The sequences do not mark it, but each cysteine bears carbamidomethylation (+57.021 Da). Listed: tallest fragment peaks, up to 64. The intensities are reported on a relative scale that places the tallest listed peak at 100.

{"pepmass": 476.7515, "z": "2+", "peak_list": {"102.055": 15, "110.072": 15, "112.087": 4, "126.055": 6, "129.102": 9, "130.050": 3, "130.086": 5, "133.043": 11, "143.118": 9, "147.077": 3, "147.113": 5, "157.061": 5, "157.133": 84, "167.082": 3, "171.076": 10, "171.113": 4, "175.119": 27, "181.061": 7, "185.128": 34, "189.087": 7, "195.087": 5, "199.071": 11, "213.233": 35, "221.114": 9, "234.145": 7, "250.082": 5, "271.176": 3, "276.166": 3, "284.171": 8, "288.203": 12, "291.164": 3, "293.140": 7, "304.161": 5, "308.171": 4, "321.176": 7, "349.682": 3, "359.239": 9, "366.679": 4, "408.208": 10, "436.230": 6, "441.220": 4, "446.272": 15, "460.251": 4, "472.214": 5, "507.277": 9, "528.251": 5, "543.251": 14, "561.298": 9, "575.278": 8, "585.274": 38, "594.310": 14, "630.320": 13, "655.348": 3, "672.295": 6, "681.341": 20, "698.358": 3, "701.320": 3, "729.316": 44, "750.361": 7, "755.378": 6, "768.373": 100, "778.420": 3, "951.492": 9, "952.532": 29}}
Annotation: y8 (768.373) | a2 (157.133) | b2 (185.128) | y7 (681.341) | y6 (594.310) | y4 (408.208) | y1-H2O (129.102) | y5 (507.277) | y3 (321.176) | y8-H2O (750.361) | y2 (234.145) | y1 (147.113) | y1-NH3 (130.086)
Leading candidate: ALSSSVSSSK, probability 99%
Chemical formula: C38H69N11O17 | Precursor error: +1.2 ppm | Matched intensity: 39% | Backbone bonds with an ion: 8 of 9 | From protein: DNA damage-binding protein 1 (DDB1, Q16531) | Order not fixed by the main ion series: A1-L2

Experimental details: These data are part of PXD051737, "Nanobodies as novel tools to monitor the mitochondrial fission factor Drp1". organism=Homo sapiens. The sample: strain: U2OS; material: cell lysate pull-down (bound fraction); extract: nanotrap immunoprecipitation. The digestion used trypsin. Mass spectrometer: Q Exactive HF. The software merged each recognised isotope cluster into one peak at charge 1.